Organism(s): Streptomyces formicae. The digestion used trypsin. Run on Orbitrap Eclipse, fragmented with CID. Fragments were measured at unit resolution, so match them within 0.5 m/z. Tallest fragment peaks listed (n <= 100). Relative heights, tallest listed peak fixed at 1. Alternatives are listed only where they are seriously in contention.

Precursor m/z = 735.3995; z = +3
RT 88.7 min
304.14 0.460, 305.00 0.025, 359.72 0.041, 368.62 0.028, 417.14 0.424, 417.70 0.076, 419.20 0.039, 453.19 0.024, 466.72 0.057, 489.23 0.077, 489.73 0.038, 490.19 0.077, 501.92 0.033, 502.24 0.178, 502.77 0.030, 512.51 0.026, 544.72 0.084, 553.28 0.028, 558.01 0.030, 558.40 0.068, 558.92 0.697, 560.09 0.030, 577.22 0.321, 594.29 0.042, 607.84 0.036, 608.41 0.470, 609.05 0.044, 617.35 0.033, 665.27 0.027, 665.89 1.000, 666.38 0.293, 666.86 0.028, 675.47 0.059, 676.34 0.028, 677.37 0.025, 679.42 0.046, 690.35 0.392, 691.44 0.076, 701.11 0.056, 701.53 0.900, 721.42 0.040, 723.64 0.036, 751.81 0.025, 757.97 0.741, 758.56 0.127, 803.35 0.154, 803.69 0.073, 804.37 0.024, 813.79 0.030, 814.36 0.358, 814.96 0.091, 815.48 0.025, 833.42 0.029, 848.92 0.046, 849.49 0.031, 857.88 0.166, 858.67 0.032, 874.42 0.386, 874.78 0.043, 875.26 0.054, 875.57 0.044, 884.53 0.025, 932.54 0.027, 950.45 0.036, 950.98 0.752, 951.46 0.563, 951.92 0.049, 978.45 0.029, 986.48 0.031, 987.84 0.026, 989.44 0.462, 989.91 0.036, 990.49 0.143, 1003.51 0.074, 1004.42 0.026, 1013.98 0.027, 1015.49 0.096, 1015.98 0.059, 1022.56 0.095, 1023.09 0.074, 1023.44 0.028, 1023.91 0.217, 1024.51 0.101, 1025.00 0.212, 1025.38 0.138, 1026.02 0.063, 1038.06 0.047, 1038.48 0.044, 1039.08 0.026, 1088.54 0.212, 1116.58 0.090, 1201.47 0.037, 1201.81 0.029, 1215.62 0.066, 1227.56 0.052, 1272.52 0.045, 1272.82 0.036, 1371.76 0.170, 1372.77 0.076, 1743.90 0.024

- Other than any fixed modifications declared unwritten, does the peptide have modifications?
  Yes: a TMTpro tag on the N-terminus.

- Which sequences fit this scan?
  [TMTpro]-ARGEDVALVDALLSADER (99%)

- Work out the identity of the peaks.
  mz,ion
304.14,y2
359.72,b4²⁺
417.14,b5²⁺
419.20,y3
466.72,b6²⁺
502.24,b7²⁺
544.72,y10²⁺
558.92,b8²⁺
577.22,y5
608.41,b9²⁺
665.89,b10²⁺
690.35,y6
691.44,y6 isotope
701.53,b11²⁺
757.97,b12²⁺
803.35,y7
814.36,b13²⁺
833.42,b5
857.88,b14²⁺
874.42,y8
932.54,b6
950.98,b16²⁺
986.48,b7-NH3
989.44,y9
1003.51,b7
1004.42,b7 isotope
1015.49,b17²⁺
1088.54,y10
1116.58,b8
1215.62,b9
1371.76,y13
1372.77,y13 isotope

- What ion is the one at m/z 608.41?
  m/z 608.41, ion b9²⁺, the first 9 residues (ARGEDVALV), charge 2+.

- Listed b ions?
  b4, b5, b6, b7, b8, b9, b10, b11, b12, b13, b14, b16 and b17.

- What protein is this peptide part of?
  Serine--tRNA ligase (serS, A0ABY3X2E1), residues 20 to 37.

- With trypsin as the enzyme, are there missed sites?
  1 left uncut: after R2.